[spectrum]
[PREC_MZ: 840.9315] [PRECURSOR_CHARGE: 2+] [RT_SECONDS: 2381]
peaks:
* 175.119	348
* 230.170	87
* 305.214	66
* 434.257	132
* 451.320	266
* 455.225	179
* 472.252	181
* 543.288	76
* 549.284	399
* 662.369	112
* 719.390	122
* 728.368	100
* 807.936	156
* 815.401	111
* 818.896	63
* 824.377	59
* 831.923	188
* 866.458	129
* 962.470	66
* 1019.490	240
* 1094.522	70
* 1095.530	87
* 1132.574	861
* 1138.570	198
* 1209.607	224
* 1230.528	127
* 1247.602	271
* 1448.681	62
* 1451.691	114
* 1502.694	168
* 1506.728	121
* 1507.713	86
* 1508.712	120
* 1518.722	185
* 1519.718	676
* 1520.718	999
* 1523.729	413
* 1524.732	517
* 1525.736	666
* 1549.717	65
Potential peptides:
#1 [+304.2071]-EDLGFSGQAPAER (confidence 0.99)
Error: +2.7 ppm
Matched intensity: 45%
Bonds covered: 9 of 12
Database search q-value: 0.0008
Protein: Prosaposin receptor GPR37 (Gpr37, Q9QY42)
Protein positions: 393-405
Taxon: Mus musculus
Order not fixed by the main ion series: G7-Q8, P10-E12
Peak identities: 175.119: y1; 305.214: tag ion; 434.257: b1; 455.225: y4-NH3; 472.252: y4; 543.288: y5; 549.284: b2; 662.369: b3; 719.390: b4; 728.368: y7; 815.401: y8; 831.923: precursor-H2O^2+; 866.458: b5; 962.470: y9; 1019.490: y10; 1132.574: y11; 1138.570: b8; 1209.607: b9; 1247.602: y12; 1506.728: b12

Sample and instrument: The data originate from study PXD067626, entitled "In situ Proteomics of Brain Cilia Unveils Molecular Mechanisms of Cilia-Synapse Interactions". Taxon: Mus musculus. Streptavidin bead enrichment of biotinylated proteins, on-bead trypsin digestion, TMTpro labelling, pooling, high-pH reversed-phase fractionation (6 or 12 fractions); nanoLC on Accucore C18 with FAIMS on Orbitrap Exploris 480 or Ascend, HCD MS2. Sample conditions: extract: streptavidin-enriched biotinylated proteins; fraction: fraction 3. Digestion enzyme: trypsin. Fragmentation: HCD.